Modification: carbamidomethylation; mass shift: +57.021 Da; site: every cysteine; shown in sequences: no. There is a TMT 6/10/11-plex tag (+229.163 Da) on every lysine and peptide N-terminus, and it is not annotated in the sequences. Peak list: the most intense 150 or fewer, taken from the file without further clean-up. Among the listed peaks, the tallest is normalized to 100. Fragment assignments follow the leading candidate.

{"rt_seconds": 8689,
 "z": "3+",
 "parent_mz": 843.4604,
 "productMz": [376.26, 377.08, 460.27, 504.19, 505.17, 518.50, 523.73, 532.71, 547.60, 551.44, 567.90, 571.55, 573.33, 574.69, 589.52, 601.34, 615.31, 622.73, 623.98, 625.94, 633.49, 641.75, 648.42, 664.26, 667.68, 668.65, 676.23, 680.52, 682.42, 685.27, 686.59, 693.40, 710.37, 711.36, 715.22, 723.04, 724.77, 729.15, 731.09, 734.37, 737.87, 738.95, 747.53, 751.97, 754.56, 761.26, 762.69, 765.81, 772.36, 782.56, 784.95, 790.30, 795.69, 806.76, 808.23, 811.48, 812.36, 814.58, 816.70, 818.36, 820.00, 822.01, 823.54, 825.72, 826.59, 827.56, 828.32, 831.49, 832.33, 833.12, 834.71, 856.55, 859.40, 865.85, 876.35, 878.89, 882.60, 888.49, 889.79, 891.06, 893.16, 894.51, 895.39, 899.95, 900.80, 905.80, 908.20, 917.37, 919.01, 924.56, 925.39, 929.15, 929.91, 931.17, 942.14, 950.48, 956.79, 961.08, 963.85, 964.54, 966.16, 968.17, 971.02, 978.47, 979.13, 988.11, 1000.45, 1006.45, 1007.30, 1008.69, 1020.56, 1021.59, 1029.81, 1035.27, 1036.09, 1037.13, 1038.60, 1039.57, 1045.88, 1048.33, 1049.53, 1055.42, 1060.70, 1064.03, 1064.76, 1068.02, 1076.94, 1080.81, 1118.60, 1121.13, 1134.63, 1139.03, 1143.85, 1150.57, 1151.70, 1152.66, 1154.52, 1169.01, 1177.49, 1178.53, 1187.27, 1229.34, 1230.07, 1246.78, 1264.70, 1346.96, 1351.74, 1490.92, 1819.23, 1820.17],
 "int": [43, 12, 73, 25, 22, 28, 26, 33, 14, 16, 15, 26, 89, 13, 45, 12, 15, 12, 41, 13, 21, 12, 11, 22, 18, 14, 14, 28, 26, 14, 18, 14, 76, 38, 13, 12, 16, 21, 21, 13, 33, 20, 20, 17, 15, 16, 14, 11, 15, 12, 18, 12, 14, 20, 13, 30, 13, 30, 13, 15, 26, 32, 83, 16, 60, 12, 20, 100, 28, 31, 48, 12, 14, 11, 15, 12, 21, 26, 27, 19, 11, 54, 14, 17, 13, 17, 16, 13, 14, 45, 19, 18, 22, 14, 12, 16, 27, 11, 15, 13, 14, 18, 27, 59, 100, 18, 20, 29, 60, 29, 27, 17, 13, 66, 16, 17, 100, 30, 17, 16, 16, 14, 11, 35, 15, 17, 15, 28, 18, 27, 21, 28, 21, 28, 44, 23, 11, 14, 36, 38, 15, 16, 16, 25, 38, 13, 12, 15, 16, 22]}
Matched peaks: 460.27 y4 | 710.37 y6 +HI | 823.54 y7 +L | 924.56 y8 +T | 1038.60 y9 +N | 1151.70 y10 +L | 1351.74 y12 +SL | 894.51 b6 | 1490.92 b12 | 1035.27 b17 2+ | 1064.03 b18 2+ +G | 693.40 y6-NH3 | 1020.56 y9-H2O | 573.33 y5 or b3 | 978.47 y18 2+ or b16 2+ | 1177.49 b20 2+ or b9 | 1264.70 y11 or b10 | 711.36 y6 13C | 895.39 b6 13C | 925.39 y8 13C | 1039.57 y9 13C | 1152.66 y10 13C
ID: LDDSSFLGLSLLNTLHIGNNR
Confidence in the match: 0.99
PTMs: only the fixed ones
Chemical formula: C108[13C]4H183N30[15N]O35
Cleavages seen: 9 of 20
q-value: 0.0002
From protein: Leucine-rich repeats and immunoglobulin-like domains protein 3 (LRIG3, Q6UXM1)
Position in protein: 326-346
Observed mass: 2527.359 Da
Order not fixed by the main ion series: L1-F6, L7-L9, S10-L11, H16-I17, N19-R21

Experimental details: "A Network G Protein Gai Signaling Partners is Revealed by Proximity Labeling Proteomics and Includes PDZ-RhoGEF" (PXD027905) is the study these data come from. The biological material was derived from Homo sapiens. Proteins were proteolysed with trypsin. How were the spectra acquired? On Orbitrap Fusion, using CID. Fragment m/z values are accurate only to about 0.5.